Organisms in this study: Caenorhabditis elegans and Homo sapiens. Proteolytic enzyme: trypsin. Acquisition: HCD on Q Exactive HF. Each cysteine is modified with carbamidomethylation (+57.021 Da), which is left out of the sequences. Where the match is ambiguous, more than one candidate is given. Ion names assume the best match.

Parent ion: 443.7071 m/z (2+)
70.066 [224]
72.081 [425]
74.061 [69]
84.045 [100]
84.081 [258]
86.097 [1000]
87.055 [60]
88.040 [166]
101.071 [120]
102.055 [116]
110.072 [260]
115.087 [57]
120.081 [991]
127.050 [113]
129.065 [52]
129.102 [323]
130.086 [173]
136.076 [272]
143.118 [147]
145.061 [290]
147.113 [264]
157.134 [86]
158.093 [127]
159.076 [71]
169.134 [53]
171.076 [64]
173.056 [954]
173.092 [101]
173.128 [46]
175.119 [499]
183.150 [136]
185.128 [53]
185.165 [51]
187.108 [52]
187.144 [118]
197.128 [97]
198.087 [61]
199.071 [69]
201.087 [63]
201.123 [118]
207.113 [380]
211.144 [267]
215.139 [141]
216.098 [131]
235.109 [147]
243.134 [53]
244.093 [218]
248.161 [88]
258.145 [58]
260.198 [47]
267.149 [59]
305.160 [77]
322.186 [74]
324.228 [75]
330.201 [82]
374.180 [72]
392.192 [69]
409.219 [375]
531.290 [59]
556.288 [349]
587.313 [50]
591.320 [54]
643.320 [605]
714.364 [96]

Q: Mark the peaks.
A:
175.119	y1 +R
322.186	y2 +F
409.219	y3 +S
556.288	y4 +F
643.320	y5 +S
714.364	y6 +A
173.056	b2 +DG
244.093	b3 +A
158.093	y1-NH3
305.160	y2-NH3
392.192	y3-NH3
88.040	a1
145.061	a2
216.098	a3
101.071	GA-CO internal
129.065	GA internal
159.076	AS internal
207.113	SF-CO internal
235.109	SF internal
120.081	F immonium

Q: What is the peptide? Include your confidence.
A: DGASFSFR 99%

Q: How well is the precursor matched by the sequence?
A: That is an error of +1.8 ppm, since the calculated m/z is 443.7063.

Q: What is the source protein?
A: Dimethylglycine dehydrogenase, mitochondrial (CELE_Y37E3.17, A0A486WWC6, Caenorhabditis elegans), residues 464 to 471.